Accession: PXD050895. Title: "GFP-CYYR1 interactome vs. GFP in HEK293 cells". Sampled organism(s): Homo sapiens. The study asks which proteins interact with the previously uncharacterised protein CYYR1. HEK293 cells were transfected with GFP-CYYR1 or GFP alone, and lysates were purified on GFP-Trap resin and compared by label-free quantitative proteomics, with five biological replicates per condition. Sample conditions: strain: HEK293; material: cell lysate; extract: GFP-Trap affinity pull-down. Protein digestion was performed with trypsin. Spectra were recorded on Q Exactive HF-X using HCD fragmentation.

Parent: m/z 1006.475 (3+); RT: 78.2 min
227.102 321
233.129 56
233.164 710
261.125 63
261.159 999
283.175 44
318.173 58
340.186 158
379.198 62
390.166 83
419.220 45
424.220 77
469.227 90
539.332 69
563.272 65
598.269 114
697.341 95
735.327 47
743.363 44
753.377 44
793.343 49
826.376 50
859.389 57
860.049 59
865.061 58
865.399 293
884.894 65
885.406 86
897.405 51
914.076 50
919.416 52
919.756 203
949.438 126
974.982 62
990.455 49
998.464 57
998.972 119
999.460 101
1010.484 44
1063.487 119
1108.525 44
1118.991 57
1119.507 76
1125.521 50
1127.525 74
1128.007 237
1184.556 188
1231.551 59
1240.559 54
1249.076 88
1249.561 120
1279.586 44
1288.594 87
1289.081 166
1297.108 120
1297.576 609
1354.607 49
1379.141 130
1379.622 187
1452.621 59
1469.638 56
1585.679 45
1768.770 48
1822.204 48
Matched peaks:
318.17 → y3
419.22 → y4
563.27 → y6
1354.61 → y14
1469.64 → y15
735.33 → y15++
1768.77 → y18
884.89 → y18++
949.44 → y19++
998.97 → y20++
1063.49 → y21++
1128.01 → y22++
1184.56 → y23++
1249.08 → y24++
1297.58 → y25++
865.40 → y25+++
919.76 → y26+++
261.16 → b2
424.22 → b3
1379.14 → b26++
1452.62 → y15-NH3
990.46 → y20-NH3++
1118.99 → y22-H2O++
1119.51 → y22-NH3++
1240.56 → y24-NH3++
1288.59 → y25-H2O++
1289.08 → y25-NH3++
233.16 → a2
227.10 → int(PE)
340.19 → int(PEI)
390.17 → int(YPE)
469.23 → int(PEIE)
598.27 → int(PEIEE)
697.34 → int(PEIEEV)
Possible sequences: {"IFYPEIEEVQ[+0.9840]ALDDTERGSGGFGSTGKN": 0.60, "IFYPEIEEVQALDDTERGSGGFGSTGKN[+0.9840]": 0.10}
Positional isomers that this scan does not fully resolve.